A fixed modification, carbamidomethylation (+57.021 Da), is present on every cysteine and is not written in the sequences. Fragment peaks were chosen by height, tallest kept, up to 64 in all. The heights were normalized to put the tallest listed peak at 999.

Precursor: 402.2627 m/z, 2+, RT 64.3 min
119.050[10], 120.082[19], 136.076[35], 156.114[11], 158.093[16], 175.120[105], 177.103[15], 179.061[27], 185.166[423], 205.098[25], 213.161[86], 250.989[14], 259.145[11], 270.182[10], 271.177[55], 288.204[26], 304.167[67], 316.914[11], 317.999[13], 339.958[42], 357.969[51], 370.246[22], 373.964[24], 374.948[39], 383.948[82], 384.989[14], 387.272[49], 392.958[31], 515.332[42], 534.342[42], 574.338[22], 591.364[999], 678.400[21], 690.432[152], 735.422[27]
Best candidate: LVGFVIR 0.80; LVGFVLR 0.20
I/L variants: identical fragment masses.
Observed mass: 802.511 Da
Assignments (first sequence): y1 175.120, y2 288.204, y3 387.272, y4 534.342, y5 591.364, y6 690.432, b2 213.161, b3 270.182, y1-NH3 158.093, y2-NH3 271.177, y3-NH3 370.246, y5-NH3 574.338, a2 185.166, internal GF-CO 177.103, internal GF 205.098, internal VGF 304.167, immonium F 120.082

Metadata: Species of origin: Homo sapiens. For digestion, trypsin was used. The data were collected using HCD fragmentation.